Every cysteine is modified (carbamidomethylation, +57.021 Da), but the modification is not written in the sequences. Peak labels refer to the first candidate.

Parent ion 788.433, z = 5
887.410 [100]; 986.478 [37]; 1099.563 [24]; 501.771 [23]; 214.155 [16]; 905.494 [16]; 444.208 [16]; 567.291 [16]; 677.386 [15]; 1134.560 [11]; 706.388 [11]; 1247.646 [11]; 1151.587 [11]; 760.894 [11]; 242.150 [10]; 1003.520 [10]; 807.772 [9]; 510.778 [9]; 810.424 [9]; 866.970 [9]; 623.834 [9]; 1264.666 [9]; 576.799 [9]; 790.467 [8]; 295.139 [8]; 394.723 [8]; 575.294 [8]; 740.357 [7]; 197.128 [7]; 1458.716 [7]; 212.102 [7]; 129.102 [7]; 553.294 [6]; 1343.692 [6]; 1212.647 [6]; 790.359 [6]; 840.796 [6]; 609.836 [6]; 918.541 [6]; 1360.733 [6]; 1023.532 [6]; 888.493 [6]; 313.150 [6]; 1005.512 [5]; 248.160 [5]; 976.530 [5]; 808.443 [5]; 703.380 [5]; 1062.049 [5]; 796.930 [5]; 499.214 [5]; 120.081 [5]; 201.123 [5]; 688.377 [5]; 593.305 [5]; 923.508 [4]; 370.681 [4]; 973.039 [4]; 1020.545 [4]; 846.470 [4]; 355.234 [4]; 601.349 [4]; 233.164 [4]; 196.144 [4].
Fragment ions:
248.160	y2 +TK
677.386	y6
790.467	y7 +L
905.494	y8 +D
976.530	y9 +A
601.349	b5
703.380	b12++
760.894	b13++ +D
810.424	b14++ +V
866.970	b15++ +L
923.508	b16++ +L
973.039	b17++ +V
846.470	b23+++
1264.666	b35+++
129.102	y1-H2O
197.128	b2-CH4SO
120.081	Imm-F
Candidate: M[Oxidation]LRIAKEALTFDDVLLVPAHSTVLPNTADLSTQLTK (confidence 90%)
Modifications: oxidation on M1
Elemental formula: C175H293N45O55S
Matched intensity: 20%
Protein: Inosine-5'-monophosphate dehydrogenase (guaB, P0ADG8)
Protein positions: 1-36
Taxon: Escherichia coli
Neutral mass: 3937.129 Da

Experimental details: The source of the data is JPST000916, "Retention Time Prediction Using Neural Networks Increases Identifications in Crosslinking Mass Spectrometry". Species sampled: Escherichia coli. The sample: material: Fanconi anaemia monoubiquitin ligase complex; extract: SCX fractionation; fraction: SCX 25 to 28. Digested with trypsin. Tandem mass spectra were obtained on Q Exactive.